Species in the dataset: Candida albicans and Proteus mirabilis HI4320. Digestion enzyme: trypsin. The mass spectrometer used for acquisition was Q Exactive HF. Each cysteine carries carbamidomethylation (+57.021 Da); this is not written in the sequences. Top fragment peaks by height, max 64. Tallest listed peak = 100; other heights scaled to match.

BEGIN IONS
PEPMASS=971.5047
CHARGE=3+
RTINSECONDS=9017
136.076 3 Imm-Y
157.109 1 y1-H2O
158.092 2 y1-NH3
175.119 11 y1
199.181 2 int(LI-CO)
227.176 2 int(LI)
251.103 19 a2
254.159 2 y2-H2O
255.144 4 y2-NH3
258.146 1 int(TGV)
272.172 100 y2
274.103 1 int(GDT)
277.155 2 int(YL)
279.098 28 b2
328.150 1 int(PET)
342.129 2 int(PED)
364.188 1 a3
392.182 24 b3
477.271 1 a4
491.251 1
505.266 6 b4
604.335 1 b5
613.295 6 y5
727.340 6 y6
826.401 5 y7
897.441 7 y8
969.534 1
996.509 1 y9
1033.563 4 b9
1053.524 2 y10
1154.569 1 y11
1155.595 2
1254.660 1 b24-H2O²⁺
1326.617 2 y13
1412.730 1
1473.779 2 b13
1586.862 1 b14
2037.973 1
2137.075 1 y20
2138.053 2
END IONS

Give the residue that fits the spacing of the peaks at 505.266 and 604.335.
Observed 99.069, residue mass 99.068, matched to valine (V).

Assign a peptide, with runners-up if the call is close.
DYLIVATTRPETLLGDTGVAVNPEDPR (99%)

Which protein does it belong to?
Valine--tRNA ligase (valS, B4F2M9, Proteus mirabilis), residues 226 to 252.